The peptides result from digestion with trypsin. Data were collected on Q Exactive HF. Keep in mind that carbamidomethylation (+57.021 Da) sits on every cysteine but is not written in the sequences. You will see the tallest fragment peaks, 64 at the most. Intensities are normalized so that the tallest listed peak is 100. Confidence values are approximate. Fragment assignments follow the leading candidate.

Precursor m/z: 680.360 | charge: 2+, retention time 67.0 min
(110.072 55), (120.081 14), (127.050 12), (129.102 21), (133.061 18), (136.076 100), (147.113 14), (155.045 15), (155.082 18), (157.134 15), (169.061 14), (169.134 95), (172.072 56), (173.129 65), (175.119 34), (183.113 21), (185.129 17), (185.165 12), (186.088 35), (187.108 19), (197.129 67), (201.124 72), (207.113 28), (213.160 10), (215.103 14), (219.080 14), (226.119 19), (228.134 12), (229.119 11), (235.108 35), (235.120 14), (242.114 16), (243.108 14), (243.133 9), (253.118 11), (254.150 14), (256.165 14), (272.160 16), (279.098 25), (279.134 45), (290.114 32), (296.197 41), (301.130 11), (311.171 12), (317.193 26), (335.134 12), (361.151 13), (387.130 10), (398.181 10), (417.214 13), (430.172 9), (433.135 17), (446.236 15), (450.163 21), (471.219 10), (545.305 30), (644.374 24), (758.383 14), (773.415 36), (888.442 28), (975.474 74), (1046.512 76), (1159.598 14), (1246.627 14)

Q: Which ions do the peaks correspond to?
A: y1 175.119, y3 317.193, y4 446.236, y5 545.305, y6 644.374, y7 773.415, y8 888.442, y9 975.474, y10 1046.512, y11 1159.598, y12 1246.627, b2 201.124, b2-H2O 183.113, b3-H2O 296.197, a2 173.129, int. SIA-H2O 254.150, int. SIA 272.160

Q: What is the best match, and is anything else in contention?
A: ISIASDEVVEAAR
Confidence: high
Alternative assignments: -

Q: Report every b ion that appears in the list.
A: b2.

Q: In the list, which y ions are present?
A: y1, y3, y4, y5, y6, y7, y8, y9, y10, y11 and y12.

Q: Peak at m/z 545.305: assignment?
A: The peak at m/z 545.305 belongs to y5, i.e. the last 5 residues (VEAAR), charge 1+.